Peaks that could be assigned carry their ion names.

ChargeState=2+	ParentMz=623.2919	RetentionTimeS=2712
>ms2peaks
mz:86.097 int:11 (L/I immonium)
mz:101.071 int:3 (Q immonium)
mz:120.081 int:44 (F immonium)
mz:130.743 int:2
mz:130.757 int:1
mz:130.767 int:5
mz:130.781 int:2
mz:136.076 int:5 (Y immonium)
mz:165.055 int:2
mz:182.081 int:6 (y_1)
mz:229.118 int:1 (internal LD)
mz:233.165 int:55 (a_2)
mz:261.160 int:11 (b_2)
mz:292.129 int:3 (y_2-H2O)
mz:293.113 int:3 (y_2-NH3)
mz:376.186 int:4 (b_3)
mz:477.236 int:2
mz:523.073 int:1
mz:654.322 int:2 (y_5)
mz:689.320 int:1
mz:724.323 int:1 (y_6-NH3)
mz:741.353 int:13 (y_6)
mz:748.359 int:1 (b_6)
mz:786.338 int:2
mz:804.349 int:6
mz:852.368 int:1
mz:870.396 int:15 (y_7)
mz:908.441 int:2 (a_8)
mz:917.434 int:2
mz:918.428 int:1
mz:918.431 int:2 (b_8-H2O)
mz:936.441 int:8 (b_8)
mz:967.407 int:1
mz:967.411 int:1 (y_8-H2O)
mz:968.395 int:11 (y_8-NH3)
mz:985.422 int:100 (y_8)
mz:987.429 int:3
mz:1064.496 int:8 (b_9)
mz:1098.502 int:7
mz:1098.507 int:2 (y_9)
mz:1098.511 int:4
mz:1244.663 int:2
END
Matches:
* FLDESRSTQY (confidence 99%)
Modifications: none; Formula: C54H80N14O20; Calculated monoisotopic mass: 1244.5673 Da; Precursor error: +1.5 ppm; Bonds covered: 8 of 9; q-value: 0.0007; From protein: RuvB-like 2 (RUVBL2, Q9Y230); Position in protein: 433-442; Species: Homo sapiens; Precursor neutral mass: 1244.569 Da; Residues the ladder does not order: S7-T8

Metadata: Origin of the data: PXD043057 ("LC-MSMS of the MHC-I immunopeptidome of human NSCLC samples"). The sample was prepared from Homo sapiens. Protease: none. Which instrument? orbitrap.